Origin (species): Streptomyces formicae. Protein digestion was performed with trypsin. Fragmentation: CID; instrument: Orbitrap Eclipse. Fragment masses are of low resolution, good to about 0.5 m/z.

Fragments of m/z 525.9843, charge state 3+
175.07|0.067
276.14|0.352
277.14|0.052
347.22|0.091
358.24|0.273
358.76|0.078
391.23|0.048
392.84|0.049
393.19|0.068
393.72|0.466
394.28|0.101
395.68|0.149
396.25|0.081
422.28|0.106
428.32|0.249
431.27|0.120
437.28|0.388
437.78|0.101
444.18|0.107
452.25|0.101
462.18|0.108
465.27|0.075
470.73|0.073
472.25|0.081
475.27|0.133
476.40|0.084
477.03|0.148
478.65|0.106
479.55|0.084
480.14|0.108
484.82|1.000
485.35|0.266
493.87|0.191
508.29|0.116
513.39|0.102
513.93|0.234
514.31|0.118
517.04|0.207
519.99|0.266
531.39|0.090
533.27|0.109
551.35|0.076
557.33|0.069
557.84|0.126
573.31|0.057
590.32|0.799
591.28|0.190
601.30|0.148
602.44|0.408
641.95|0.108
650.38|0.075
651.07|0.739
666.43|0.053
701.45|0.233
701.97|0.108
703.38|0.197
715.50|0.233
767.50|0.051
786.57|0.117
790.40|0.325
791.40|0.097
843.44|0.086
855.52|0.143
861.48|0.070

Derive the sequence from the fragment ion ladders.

The neutral mass is 1574.931 Da for the 3+ precursor at m/z 525.9843.

With water plus a proton (19.018) as the starting point, the y ladder from the C-terminus reads:
y1 175.07: +156.05 = R
y2 276.14: +101.07 = T
y3 347.22: +71.08 = A
y4 475.27: +128.05 = Q
y5 590.32: +115.05 = D
y6 703.38: +113.06 = L/I
y7 790.40: +87.02 = S
y8 861.48: +71.08 = A
Taking the last y ion from MH+ leaves 714.46 = an unresolved gap

b ions in order from the N-terminus, measured from a proton (1.007):
b2 531.39: +530.38 = perhaps E + P, or L/I + L/I, after taking off the terminal +304.21 (order unknown)
b3 602.44: +71.05 = A
b4 715.50: +113.06 = L/I
b5 786.57: +71.07 = A

From these steps alone: (530.38 Da)ALASLDQATR. L is written for L/I.

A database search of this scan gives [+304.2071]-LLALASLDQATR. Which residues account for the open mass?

530.38: [+304.2071]-LL, 530.375 by calculation
Whole peptide: calculated 1574.932 Da, measured 1574.931.

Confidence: near certain
Labelled peaks:
175.07	y(1)
276.14	y(2)
347.22	y(3)
395.68	y(7)++
428.32	b(6)-H2O++
431.27	y(8)++
437.28	b(6)++
475.27	y(4)
484.82	b(7)-H2O++
493.87	b(7)++
513.39	b(2)-H2O
519.99	precursor-H2O+++
531.39	b(2)
551.35	b(8)++
573.31	y(5)-NH3
590.32	y(5)
591.28	y(5) isotope
602.44	b(3)
641.95	b(10)-H2O++
651.07	b(10)++
701.45	b(11)++
703.38	y(6)
715.50	b(4)
786.57	b(5)
790.40	y(7)
791.40	y(7) isotope
855.52	b(6)-H2O
861.48	y(8)